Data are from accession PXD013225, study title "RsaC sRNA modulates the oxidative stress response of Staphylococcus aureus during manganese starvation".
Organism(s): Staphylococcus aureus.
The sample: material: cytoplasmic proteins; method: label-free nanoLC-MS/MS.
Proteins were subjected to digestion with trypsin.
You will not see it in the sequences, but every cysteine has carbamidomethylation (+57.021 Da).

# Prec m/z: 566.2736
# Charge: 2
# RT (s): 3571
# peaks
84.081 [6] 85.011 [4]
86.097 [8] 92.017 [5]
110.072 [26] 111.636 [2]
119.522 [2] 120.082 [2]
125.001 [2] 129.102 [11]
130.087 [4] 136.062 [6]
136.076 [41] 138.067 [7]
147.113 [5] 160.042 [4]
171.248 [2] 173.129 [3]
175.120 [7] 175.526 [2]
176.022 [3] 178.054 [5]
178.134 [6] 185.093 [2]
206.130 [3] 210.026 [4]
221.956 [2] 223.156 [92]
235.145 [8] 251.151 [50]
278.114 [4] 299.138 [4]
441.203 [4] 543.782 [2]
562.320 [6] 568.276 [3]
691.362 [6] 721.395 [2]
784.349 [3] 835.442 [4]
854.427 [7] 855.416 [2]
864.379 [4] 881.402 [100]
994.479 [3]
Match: HIPSEYTER
Confidence: 99%
Lower-ranked matches: -
Modifications: none | Mass error: -2.6 ppm | Taxon: Staphylococcus aureus
Assigned peaks: y1 at 175.120, y4 at 568.276, y6 at 784.349, y7 at 881.402, y7 2+ at 441.203, y8 at 994.479, b2 at 251.151, y7-NH3 at 864.379, a2 at 223.156, PS internal at 185.093, imm. L/I at 86.097, imm. H at 110.072, imm. Y at 136.076